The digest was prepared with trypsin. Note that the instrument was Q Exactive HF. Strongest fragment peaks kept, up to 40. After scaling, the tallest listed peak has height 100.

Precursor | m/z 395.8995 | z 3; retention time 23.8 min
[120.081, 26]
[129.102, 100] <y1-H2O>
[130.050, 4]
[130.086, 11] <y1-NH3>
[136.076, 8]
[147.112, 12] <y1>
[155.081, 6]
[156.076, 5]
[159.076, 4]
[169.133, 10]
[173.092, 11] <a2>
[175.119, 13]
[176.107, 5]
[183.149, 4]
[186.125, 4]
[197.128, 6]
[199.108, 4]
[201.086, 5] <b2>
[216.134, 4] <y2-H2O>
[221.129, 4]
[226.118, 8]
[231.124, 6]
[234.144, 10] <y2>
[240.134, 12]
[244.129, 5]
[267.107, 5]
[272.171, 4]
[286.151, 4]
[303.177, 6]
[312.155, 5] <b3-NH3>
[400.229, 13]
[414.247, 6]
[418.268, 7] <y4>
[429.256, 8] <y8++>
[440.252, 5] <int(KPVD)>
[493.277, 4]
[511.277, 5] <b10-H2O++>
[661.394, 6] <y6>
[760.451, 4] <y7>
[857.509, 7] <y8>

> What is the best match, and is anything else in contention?
AEKPVDKALSK
Reliability: secure, 99%

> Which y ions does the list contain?
y1, y2, y4, y6, y7 and y8.